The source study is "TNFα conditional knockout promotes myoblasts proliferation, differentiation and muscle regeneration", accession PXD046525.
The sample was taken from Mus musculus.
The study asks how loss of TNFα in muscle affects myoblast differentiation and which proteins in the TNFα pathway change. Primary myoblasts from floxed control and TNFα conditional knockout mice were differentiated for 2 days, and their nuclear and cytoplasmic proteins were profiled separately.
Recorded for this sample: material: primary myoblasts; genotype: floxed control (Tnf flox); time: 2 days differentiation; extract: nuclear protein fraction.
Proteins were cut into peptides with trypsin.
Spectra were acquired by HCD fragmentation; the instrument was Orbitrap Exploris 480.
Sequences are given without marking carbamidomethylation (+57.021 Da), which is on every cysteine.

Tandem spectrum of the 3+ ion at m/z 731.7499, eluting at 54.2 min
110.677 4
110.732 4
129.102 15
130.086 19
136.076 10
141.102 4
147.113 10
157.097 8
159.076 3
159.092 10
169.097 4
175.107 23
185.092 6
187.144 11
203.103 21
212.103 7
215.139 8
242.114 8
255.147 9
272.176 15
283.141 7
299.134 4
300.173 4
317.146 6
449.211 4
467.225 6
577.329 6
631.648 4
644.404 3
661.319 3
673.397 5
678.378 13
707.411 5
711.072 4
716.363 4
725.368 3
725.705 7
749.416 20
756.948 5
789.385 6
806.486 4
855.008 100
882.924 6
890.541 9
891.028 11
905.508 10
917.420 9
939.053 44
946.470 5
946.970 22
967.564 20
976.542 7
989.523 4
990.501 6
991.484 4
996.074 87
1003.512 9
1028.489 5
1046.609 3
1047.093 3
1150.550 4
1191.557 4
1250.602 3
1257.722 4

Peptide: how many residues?
The peptide has 23 residues.

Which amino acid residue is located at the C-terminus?
Arginine (R).

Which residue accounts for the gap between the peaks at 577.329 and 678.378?
The difference is 101.049, which corresponds to threonine (T), residue mass 101.048.

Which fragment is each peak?
577.329: y5+, 678.378: y6+, 749.416: y7+, 905.508: y9+, 976.542: y10+, 1257.722: y13+, 707.411: y14++, 756.948: y15++, 806.486: y16++, 855.008: y17++, 939.053: y19++, 967.564: y20++, 996.074: y21++, 203.103: b2+, 317.146: b4+, 185.092: b2-H2O+, 242.114: b3-H2O+, 299.134: b4-H2O+, 467.225: b6-H2O+, 175.107: a2+, 129.102: internal-GV-CO, 141.102: internal-PA-CO, 157.097: internal-GV, 159.076: internal-TG, 169.097: internal-PA, 212.103: internal-GGP, 283.141: internal-GGPA

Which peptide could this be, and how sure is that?
TTGGPAPVVRPAIAGVATTTSLR - 0.99